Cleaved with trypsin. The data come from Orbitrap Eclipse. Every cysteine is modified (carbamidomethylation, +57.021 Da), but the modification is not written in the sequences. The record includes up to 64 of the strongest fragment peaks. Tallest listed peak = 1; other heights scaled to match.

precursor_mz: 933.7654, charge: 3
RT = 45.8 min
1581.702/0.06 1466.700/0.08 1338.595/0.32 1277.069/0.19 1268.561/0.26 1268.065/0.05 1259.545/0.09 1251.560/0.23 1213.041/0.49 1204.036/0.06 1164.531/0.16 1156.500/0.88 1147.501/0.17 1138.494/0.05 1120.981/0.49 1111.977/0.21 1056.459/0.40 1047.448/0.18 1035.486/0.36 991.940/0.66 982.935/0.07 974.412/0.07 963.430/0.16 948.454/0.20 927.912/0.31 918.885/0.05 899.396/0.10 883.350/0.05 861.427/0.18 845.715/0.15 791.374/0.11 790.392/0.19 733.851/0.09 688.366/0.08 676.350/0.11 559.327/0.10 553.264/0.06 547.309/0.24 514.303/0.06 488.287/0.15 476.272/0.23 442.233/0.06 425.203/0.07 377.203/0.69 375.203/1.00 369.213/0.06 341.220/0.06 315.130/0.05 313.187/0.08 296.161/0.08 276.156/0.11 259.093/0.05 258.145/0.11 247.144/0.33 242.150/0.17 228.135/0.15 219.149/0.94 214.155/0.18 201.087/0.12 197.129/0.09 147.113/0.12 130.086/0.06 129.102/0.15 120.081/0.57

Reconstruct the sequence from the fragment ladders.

Given a precursor m/z of 933.7654 and a charge of 3+, the neutral mass equals 2798.274 Da.

y series, read from the C-terminus, beginning at water plus a proton (19.018):
y1 147.113: +128.095 = K
y2 276.156: +129.043 = E
y3 377.203: +101.047 = T
y4 476.272: +99.069 = V
y5 547.309: +71.037 = A
y6 676.350: +129.041 = E
y7 790.392: +114.042 = N
y8 861.427: +71.035 = A
y9 948.454: +87.027 = S
y10 1035.486: +87.032 = S
y11 1164.531: +129.045 = E
y12 1251.560: +87.029 = S
y13 1338.595: +87.035 = S
y14 1466.700: +128.105 = K
How far from the last y ion to MH+? 1332.58 = a gap that this step does not resolve

From the N-terminus, the b series, with one proton (1.007) as its origin:
b2 247.144: +246.137 = a gap, perhaps F + V
b3 375.203: +128.059 = Q
b4 488.287: +113.084 = L/I
b5 559.327: +71.040 = A
b6 688.366: +129.039 = E

b 688.366 plus y 1466.700 differs from the neutral mass plus two protons by 645.22 = a gap that this step does not resolve

Reading, N- to C-terminus: {246.137}QLAE{645.22}KSSESSANEAVTEK (unresolved stretches are given as masses). Any L could be I.

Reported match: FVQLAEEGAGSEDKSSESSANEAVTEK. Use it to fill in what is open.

The gap of 246.137 is FV, calculated 246.137.
The gap of 645.22 is EGAGSED, calculated 645.224.
Its calculated mass is 2798.273 Da, and the precursor gives 2798.274.

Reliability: confident
Explained peaks:
* 375.203 = b3
* 219.149 = a2
* 1156.500 = y23++
* 377.203 = y3
* 991.940 = y20++
* 120.081 = imm F
* 1213.041 = y24++
* 1120.981 = y22++
* 1056.459 = y21++
* 1035.486 = y10
* 247.144 = b2
* 1338.595 = y13
* 927.912 = y18++
* 1268.561 = y25-NH3++
* 547.309 = y5
* 476.272 = y4
* 1251.560 = y12
* 1111.977 = y22-H2O++
* 948.454 = y9
* 1277.069 = y25++
* 790.392 = y7
* 861.427 = y8
* 1047.448 = y21-H2O++
* 214.155 = internal QL-CO
* 1147.501 = y11-NH3
* 242.150 = internal QL
* 963.430 = y19++
* 1164.531 = y11
* 129.102 = y1-H2O
* 488.287 = b4
* 228.135 = internal VQ
* 147.113 = y1
* 201.087 = internal AE
* 258.145 = y2-H2O
* 276.156 = y2
* 676.350 = y6
* 791.374 = y15++
* 899.396 = y17++
* 559.327 = b5
* 733.851 = y14++
* 313.187 = internal QLA
* 1466.700 = y14
* 688.366 = b6
* 982.935 = y20-H2O++
* 1204.036 = y24-H2O++
* 1581.702 = y15
* 130.086 = y1-NH3
* 341.220 = internal VQL
* 315.130 = internal ANE
* 259.093 = internal EE
* 1268.065 = y25-H2O++